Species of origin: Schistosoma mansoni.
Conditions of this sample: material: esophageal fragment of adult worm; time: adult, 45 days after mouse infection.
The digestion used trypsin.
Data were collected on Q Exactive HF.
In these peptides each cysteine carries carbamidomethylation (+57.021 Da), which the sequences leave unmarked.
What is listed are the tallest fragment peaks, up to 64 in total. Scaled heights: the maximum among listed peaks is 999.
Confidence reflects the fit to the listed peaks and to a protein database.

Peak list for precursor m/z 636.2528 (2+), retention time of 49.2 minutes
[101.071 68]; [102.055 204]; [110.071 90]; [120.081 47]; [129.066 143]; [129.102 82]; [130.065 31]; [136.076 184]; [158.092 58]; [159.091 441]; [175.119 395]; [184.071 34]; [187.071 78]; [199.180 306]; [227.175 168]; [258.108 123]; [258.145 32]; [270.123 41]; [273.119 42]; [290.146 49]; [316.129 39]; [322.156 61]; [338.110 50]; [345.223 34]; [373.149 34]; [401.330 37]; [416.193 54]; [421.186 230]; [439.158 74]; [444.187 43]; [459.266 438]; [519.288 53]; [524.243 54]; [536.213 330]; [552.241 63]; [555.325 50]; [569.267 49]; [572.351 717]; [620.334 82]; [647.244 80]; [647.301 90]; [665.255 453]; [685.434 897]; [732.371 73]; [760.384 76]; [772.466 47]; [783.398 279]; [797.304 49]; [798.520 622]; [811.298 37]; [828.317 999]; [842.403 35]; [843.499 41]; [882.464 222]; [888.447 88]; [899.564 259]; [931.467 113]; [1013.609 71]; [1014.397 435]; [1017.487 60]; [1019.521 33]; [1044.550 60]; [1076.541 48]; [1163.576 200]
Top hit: AGEWYEDMDR [secure]
Modifications: none
Formula: C54H74N14O20S
Monoisotopic mass: 1270.4925 Da
Share of listed intensity explained: 42%
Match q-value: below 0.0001
Organism: Schistosoma mansoni
Precursor neutral mass: 1270.491 Da
Stretches of unproven order: A1-G2
Peak labels:
a2 101.071
imm E 102.055
b2 129.066
imm Y 136.076
y1-NH3 158.092
imm W 159.091
y1 175.119
b3 258.108
y2-NH3 273.119
y2 290.146
a4 416.193
y3 421.186
b4 444.187
y4 536.213
y5-H2O 647.244
y5 665.255
y6-NH3 811.298
y6 828.317
y7 1014.397
Probable second peptide in the scan: GSGGNTLIIGNLR [z=2] - b5 373.149, y4 459.266, y5 572.351, y6 685.434, y7 798.520, y8 899.564, y9 1013.609